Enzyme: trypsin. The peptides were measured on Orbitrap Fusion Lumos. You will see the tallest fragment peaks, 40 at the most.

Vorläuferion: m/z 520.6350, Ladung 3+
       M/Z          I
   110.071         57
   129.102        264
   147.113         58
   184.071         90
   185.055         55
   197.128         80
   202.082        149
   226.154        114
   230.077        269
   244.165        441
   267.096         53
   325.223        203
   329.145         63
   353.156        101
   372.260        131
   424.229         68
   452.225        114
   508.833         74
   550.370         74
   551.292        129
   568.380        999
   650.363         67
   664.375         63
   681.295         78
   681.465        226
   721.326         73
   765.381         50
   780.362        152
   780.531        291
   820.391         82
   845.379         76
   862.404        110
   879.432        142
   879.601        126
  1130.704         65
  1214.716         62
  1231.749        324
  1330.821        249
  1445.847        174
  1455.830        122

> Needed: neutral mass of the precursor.
Take the m/z, subtract 1.00728, multiply what remains by 3, and you get 1558.883 Da.

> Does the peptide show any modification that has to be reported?
No modification to report.

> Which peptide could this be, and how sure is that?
{"NDVTNHVVLPVKPK": "high, 99%"}

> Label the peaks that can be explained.
147.113 y1, 244.165 y2, 372.260 y3, 568.380 y5, 681.465 y6, 780.531 y7, 879.601 y8, 508.833 y9 2+, 1130.704 y10, 1231.749 y11, 1330.821 y12, 1445.847 y13, 230.077 b2, 329.145 b3, 681.295 b6, 780.362 b7, 879.432 b8, 129.102 y1-H2O, 226.154 y2-H2O, 1214.716 y11-NH3, 862.404 b8-NH3, 202.082 a2, 197.128 int(PV), 325.223 int(PVK), 353.156 int(TNH), 452.225 int(VTNH), 110.071 Imm-H

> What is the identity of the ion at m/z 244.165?
m/z 244.165 is y2: the last 2 residues (PK), charge 1+.

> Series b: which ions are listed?
b2, b3, b6, b7 and b8.